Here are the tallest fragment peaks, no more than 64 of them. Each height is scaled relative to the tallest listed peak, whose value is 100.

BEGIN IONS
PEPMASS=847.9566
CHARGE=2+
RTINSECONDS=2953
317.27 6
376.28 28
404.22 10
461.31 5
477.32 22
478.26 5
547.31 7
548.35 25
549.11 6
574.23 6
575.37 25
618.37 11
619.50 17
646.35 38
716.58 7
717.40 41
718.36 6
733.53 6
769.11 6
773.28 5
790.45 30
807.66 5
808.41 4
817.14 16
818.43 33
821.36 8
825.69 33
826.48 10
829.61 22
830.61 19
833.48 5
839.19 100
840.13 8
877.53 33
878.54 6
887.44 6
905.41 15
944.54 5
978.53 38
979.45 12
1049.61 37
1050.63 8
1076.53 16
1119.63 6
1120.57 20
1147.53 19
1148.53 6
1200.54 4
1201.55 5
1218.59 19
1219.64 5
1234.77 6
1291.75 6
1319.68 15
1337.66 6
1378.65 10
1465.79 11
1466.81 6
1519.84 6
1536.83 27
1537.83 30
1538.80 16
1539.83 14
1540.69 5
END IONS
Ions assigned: y2 +TK(+229.16) 477.32, y3 +A 548.35, y4 +A 619.50, y5 +N 733.53, y6 +G 790.45, y7 +S 877.53, y8 +T 978.53, y9 +A 1049.61, y10 +A 1120.57, y11 +N 1234.77, y13 +SG 1378.65, b1 +(+229.16)-S 317.27, b2 +S 404.22, b3 +G 461.31, b4 +N 575.37, b5 +A 646.35, b6 +A 717.40, b7 +T 818.43, b8 +S 905.41, b10 +GN 1076.53, b11 +A 1147.53, b12 +A 1218.59, b13 +T 1319.68, b8-H2O 887.44, b9-H2O 944.54, b12-H2O 1200.54, b12-NH3 1201.55, a4 547.31, a5 618.37, a11 1119.63, y1 or a2 376.28, precursor-H2O^2 839.19, y2+i 478.26, b6+i 718.36, y7+i 878.54, y8+i 979.45, y9+i 1050.63, b11+i 1148.53, b12+i 1219.64
Best candidate: (+229.16)-SSGNAATSGNAATK(+229.16)
Match confidence: 99%
PTMs: a TMT 6/10/11-plex tag on the N-terminus and a TMT 6/10/11-plex tag on K14
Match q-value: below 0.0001
Protein's organism: Homo sapiens
Neutral mass: 1693.899 Da

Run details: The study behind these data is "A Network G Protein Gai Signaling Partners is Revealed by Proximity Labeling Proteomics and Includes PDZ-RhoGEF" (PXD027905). The biological material was derived from Homo sapiens. Protease used: trypsin. MS2 spectra: CID, acquired on Orbitrap Fusion. Fragment masses are of low resolution, good to about 0.5 m/z.